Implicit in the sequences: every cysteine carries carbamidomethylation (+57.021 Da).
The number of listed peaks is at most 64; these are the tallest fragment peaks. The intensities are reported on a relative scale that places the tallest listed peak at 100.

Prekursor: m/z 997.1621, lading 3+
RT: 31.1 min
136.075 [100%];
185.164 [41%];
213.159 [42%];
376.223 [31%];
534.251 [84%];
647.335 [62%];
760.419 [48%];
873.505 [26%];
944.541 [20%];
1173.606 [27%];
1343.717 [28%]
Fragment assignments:
136.075 → imm(Y)
185.164 → a2
213.159 → b2
376.223 → b3
534.251 → y5
647.335 → y6
760.419 → y7
873.505 → y8
944.541 → y9
1173.606 → y11
1343.717 → y13
What it could be:
#1 VIYASSPSEVDYTAYGIDNALLIDNTGK - good
PTMs: none | Calculated mass: 2988.4604 Da | Precursor neutral mass: 2988.464 Da | Residues the ladder does not order: V1-I2, A4-Y15, G16-I17, D18-N19, D24-K28

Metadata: Metaproteomic analysis of biological traces recovered from historical garments to identify proteins from humans, microbes and other organisms. Thirteen textile samples were analysed. The sample: material: biological traces on historical clothing; extract: SDS-PAGE single band, trypsin digest. Digestion of the proteins employed trypsin. The instrument used was Orbitrap Astral.